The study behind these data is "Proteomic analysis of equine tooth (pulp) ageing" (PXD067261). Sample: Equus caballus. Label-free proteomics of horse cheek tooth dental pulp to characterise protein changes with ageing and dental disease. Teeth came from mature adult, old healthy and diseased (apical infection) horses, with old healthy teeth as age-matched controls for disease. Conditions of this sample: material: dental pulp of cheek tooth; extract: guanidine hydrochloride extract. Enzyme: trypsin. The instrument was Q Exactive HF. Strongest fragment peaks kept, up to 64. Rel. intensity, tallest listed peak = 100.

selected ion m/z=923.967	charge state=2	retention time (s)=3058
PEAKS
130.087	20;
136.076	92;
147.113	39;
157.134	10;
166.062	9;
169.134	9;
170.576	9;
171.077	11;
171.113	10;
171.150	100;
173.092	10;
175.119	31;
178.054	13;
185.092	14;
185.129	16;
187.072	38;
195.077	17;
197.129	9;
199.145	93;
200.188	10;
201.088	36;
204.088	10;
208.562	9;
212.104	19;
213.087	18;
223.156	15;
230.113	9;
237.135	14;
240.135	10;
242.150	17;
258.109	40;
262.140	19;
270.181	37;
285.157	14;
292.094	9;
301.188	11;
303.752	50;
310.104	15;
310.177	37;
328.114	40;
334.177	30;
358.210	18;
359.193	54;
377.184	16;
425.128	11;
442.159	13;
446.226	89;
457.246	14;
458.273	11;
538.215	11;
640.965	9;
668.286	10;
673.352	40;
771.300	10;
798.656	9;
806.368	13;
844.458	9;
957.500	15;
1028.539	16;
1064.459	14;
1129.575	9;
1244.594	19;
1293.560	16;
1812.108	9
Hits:
1) VVAEGFDTANGINISPDK (prob. 0.99)
Modified residues: none | Molecular formula: C80H127N21O29 | Calculated monoisotopic mass: 1845.9109 Da | Protein: Paraoxonase (PON2, A0A9L0RRL1) | Taxon: Equus caballus | Residues whose order the peaks leave open: E4-D7, N10-I12, N13-I14
Assigned peaks: 171.150 [a_2] | 199.145 [b_2] | 446.226 [y_4] | 359.193 [y_3] | 673.352 [y_6] | 258.109 [int(AEG)] | 147.113 [y_1] | 270.181 [b_3] | 130.087 [y_1-NH3] | 262.140 [y_2] | 1028.539 [y_10] | 957.500 [y_9] | 285.157 [int(NGI)] | 1129.575 [y_11]